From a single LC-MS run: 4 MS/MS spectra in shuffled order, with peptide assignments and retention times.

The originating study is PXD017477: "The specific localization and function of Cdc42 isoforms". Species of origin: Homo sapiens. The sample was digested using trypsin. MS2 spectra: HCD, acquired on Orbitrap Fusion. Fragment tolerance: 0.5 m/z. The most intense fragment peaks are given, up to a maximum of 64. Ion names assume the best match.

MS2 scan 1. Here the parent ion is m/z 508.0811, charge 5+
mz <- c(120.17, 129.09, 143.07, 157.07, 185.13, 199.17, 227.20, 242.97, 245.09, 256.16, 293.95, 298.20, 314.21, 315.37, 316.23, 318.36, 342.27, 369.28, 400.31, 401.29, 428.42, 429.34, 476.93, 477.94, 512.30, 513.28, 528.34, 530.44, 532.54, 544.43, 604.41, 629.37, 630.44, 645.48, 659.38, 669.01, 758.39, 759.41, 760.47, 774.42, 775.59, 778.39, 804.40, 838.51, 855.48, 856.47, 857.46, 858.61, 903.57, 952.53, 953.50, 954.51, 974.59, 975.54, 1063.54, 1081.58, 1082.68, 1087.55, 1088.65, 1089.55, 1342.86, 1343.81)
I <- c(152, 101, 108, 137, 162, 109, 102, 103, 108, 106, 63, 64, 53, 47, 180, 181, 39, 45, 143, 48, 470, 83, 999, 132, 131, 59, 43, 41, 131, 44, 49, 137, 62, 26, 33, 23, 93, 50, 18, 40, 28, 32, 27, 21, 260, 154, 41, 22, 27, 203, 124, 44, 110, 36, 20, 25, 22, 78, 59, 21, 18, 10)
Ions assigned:
y3	400.31
y4	528.34
y5	629.37
y6	758.39
y7	855.48
y7^2	428.42
y8	952.53
y8^2	476.93
y9	1081.58
y12^2	669.01
b5	512.30
b6	659.38
b7	774.42
b8	903.57
b9	974.59
b10	1087.55
b10^2	544.43
b13	1342.86
y1-H2O	157.07
y7-NH3	838.51
y9-H2O	1063.54
a2	143.07
imm(F)	120.17
y3 iso1	401.29
b5 iso1	513.28
y5 iso1	630.44
y6 iso1	759.41
y7 iso1	856.47
y8 iso1	953.50
b9 iso1	975.54
b10 iso1	1088.65
b13 iso1	1343.81
Candidate: GLKNVFDEAILAALEPPETQPKR [99%]
Eluted at 86.1 min

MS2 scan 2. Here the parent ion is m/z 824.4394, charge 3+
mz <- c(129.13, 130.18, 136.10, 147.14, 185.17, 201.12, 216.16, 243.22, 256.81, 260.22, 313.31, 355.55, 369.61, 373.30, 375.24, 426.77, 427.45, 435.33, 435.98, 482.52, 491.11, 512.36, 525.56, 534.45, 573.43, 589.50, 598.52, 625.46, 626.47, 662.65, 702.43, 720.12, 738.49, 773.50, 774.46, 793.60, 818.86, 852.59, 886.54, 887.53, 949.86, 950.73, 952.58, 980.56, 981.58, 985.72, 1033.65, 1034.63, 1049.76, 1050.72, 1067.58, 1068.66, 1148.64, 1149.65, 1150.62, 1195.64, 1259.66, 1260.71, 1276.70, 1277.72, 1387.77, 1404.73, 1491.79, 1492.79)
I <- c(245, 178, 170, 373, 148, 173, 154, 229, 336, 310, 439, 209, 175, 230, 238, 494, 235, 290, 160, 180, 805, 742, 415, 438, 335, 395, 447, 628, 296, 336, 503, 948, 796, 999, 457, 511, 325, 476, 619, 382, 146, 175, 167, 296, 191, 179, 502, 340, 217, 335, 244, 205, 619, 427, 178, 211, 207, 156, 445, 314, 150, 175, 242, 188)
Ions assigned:
y1	147.14
y2	260.22
y3	373.30
y5	573.43
y6	702.43
y7	773.50
y8	886.54
y9	1033.65
y10	1148.64
y11	1276.70
y12	1404.73
y13	1491.79
b3	375.24
b4	512.36
b4^2	256.81
b5	625.46
b5^2	313.31
b6	738.49
b7	852.59
b7^2	426.77
b8^2	491.11
b9	1067.58
b9^2	534.45
b10	1195.64
b10^2	598.52
b11^2	662.65
b12^2	720.12
b13^2	793.60
b16^2	949.86
b17^2	985.72
y2-NH3	243.22
y11-NH3	1259.66
y12-NH3	1387.77
b10-H2O^2	589.50
a8	952.58
a1 or y1-H2O	129.13
b8 or y17^2	980.56
precursor-H2O^3	818.86
b5 iso1	626.47
y7 iso1	774.46
y8 iso1	887.53
y9 iso1	1034.63
b9 iso1	1068.66
y10 iso1	1149.65
y11-NH3 iso1	1260.71
y11 iso1	1277.72
y13 iso1	1492.79
Candidate: RFAHLLNQSQQDFLAEAELLK [99%]
Eluted at 71.2 min

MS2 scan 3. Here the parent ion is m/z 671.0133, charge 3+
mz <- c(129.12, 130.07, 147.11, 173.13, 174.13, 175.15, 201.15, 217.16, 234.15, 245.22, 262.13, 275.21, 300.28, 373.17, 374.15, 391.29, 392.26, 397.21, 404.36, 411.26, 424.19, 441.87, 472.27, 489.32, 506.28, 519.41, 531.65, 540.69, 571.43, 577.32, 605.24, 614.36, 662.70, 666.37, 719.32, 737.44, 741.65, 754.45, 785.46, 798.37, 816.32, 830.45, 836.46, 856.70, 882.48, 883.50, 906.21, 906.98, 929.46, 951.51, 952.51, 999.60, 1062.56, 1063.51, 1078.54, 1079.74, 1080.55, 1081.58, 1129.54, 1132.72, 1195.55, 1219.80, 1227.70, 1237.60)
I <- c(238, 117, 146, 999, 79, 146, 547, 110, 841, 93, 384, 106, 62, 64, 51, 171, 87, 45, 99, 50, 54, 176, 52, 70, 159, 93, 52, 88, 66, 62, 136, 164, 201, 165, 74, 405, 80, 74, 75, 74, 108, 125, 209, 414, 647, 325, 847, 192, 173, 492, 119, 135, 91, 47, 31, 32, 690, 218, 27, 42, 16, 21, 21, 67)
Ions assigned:
y1	147.11
y6	785.46
y7	882.48
y7^2	441.87
y9	1132.72
y10	1219.80
y12^2	741.65
y14^2	856.70
y14^3	571.43
y15^2	906.21
b2	201.15
b3	300.28
b10	1129.54
b12^2	662.70
y1-H2O	129.12
a2	173.13
y7 iso1	883.50
Candidate: TVVTEDFSHLPPEQQRK [99%]
Eluted at 32.1 min

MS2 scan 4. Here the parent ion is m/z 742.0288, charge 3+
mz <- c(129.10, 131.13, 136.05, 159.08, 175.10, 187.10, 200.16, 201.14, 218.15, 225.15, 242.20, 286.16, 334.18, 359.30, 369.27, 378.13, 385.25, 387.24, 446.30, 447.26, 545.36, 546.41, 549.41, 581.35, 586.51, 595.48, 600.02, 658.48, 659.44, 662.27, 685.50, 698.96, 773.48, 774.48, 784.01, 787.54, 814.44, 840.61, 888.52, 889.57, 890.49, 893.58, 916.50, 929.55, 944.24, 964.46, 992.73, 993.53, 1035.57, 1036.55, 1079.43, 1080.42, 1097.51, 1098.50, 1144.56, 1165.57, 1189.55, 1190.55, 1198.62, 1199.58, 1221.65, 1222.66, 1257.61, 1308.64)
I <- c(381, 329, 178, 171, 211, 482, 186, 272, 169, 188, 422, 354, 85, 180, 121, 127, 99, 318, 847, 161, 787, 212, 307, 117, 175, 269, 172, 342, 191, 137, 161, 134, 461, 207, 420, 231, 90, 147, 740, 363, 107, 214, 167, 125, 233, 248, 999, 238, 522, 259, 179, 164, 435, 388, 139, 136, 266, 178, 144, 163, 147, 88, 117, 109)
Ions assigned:
y1	175.10
y3	359.30
y4	446.30
y5	545.36
y6	658.48
y7	773.48
y7^2	387.24
y8	888.52
y9	1035.57
y11	1221.65
y12	1308.64
b2	200.16
b5^2	286.16
b7	787.54
b8	916.50
b11	1189.55
b11^2	595.48
b15^2	840.61
b11-H2O^2	586.51
y14^2 or b14^2	784.01
y4 iso1	447.26
y5 iso1	546.41
y6 iso1	659.44
y7 iso1	774.48
y8 iso1	889.57
y9 iso1	1036.55
b11 iso1	1190.55
y11 iso1	1222.66
Candidate: KAKENSEESGEFDDLVSALR [99%]
Eluted at 51.6 min